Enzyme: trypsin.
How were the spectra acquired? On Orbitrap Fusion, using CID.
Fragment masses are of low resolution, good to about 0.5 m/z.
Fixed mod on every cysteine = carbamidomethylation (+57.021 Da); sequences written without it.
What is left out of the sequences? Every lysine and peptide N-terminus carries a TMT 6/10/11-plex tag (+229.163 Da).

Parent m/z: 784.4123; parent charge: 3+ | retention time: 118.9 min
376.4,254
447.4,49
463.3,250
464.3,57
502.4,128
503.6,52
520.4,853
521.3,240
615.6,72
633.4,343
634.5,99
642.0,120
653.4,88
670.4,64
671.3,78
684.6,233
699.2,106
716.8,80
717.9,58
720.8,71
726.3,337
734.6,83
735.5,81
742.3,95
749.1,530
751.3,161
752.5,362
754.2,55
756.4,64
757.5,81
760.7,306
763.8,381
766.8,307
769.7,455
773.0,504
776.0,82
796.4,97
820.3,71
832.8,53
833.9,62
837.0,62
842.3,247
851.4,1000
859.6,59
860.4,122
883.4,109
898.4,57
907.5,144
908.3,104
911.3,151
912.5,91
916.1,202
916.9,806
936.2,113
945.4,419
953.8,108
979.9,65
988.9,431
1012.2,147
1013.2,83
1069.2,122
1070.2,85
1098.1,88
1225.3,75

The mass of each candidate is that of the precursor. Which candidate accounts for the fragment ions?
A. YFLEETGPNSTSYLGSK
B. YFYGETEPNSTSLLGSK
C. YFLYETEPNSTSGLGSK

A = YFLEETGPNSTSYLGSK.

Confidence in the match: 0.99
Annotated peaks: [(520.4, "y(3)"), (916.9, "b(14) 2+"), (769.7, "b(12)-H2O 2+"), (988.9, "b(16) 2+"), (945.4, "b(15) 2+"), (633.4, "y(4)"), (376.4, "y(1)"), (463.3, "y(2)"), (521.3, "y(3) isotope"), (684.6, "b(10) 2+"), (911.3, "b(5)"), (907.5, "b(14)-H2O 2+"), (502.4, "y(3)-H2O"), (642.0, "y(10) 2+"), (936.2, "b(15)-H2O 2+"), (634.5, "y(4) isotope"), (796.4, "y(5)"), (912.5, "b(5) isotope"), (653.4, "b(3)"), (615.6, "y(4)-H2O"), (720.8, "y(12) 2+"), (670.4, "y(11) 2+"), (464.3, "y(2) isotope")]